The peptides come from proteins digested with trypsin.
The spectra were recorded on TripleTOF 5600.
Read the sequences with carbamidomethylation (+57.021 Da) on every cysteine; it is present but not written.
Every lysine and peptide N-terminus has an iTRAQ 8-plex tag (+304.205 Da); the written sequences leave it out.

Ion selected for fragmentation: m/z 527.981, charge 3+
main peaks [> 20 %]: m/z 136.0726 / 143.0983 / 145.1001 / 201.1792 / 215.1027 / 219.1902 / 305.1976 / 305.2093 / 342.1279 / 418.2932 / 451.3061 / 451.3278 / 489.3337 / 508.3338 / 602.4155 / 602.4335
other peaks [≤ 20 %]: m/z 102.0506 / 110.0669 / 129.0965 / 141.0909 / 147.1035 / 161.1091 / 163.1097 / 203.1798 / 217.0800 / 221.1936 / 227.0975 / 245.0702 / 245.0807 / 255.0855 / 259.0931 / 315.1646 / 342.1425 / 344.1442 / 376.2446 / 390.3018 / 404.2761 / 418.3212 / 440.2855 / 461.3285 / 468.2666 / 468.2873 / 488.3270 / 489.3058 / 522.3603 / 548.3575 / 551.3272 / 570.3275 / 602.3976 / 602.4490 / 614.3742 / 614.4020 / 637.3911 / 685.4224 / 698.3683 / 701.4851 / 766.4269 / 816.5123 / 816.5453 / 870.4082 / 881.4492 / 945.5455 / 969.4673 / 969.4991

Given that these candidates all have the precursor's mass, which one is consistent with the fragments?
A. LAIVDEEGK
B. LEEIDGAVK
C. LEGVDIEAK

Select A (LAIVDEEGK). Matches (b and y ions) = 10 for A, 1 for B and 2 for C.

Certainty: 99%
Matched peaks: 305.2093 tag ion; 344.1442 int. VDE; 390.3018 a(1)+; 418.2932 b(1)+; 489.3337 b(2)+; 508.3338 y(2)+; 602.4155 b(3)+; 637.3911 y(3)+; 701.4851 b(4)+; 766.4269 y(4)+; 816.5123 b(5)+; 881.4492 y(5)+; 945.5455 b(6)+